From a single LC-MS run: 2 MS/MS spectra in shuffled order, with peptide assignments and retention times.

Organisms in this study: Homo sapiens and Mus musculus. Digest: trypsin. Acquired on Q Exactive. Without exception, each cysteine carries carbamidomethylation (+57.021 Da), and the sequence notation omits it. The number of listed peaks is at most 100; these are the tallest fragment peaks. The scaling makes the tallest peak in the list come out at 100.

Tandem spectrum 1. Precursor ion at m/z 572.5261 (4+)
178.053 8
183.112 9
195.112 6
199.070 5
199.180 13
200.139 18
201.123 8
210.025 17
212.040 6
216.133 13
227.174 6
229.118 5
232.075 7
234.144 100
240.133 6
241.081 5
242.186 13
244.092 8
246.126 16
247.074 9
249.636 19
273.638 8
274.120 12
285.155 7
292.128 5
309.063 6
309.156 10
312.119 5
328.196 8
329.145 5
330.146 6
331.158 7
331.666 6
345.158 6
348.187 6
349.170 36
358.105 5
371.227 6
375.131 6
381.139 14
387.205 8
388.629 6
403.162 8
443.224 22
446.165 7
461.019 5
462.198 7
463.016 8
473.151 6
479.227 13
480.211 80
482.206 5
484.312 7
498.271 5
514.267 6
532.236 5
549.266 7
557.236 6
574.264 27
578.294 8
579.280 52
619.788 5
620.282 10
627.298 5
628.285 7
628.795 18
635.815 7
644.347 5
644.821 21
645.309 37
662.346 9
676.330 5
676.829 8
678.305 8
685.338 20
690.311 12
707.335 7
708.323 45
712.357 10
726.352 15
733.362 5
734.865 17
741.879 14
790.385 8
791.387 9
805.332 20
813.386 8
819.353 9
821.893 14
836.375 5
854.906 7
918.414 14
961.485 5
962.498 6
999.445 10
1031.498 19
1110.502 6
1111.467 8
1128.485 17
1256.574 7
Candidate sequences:
1. AKQDMACLLKEYQEVMN[Deamidated]SK, 98%
Peak annotations: 234.144 y2, 480.211 y4, 579.280 y5, 708.323 y6, 645.309 b6, 349.170 y3, 574.264 b5, 443.224 b4, 644.821 b11++, 685.338 y11++, 805.332 b7, 1031.498 b9, 628.795 y10++, 200.139 b2, 1128.485 y9, 246.126 internal CL-CO, 726.352 b12++, 821.893 y13++, 918.414 b8, 741.879 y12++, 199.180 internal LL-CO, 216.133 y2-H2O, 242.186 internal LK, 690.311 y6-H2O, 274.120 internal CL, 999.445 y8, 620.282 y10-NH3++, 247.074 internal DM, 183.112 b2-NH3, 819.353 y7-NH3, 387.205 b10+++, 1111.467 y9-NH3, 676.829 y11-NH3++, 201.123 internal EV-CO, 790.385 b13++, 813.386 y13-NH3++, 244.092 internal QD, 328.196 b3, 1256.574 y10, 331.158 y3-H2O, 549.266 internal KEYQ, 232.075 internal AC, 854.906 b14++, 635.815 b11-H2O++, 484.312 internal LLKE, 462.198 y4-H2O, 557.236 b5-NH3, 345.158 internal ACL, 227.174 internal LL, 375.131 internal QDM, 371.227 internal LKE, 676.330 y11-H2O++, 627.298 b6-H2O, 229.118 internal EV, 836.375 y7, 292.128 internal YQ, 733.362 y12-NH3++, 619.788 y10-H2O++
Elution time: 131.5 minutes

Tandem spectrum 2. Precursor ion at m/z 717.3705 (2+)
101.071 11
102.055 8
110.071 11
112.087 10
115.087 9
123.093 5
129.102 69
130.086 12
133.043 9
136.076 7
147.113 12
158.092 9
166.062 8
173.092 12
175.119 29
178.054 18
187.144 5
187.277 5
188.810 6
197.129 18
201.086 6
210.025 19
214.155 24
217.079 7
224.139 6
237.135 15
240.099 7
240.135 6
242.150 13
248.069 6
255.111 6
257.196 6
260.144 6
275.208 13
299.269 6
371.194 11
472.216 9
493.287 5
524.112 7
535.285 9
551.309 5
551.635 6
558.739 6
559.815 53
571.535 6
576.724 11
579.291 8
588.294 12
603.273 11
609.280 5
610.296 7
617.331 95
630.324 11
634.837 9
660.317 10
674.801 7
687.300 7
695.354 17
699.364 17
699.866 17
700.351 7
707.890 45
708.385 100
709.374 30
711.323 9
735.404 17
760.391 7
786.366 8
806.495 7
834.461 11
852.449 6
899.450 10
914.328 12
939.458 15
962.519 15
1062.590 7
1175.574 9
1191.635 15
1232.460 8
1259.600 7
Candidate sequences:
1. AEDRQVSITASTR, 99%
Peak annotations: 617.331 y11++, 559.815 y10++, 175.119 y1, 735.404 y7, 962.519 y9, 173.092 a2, 630.324 b12++, 101.071 immonium Q, 834.461 y8, 112.087 immonium R-NH3, 899.450 b8, 158.092 y1-NH3, 535.285 y5, 472.216 b4, 102.055 immonium E, 786.366 b7, 1259.600 b12, 201.086 b2, 551.309 y10-NH3++
Elution time: 46.8 minutes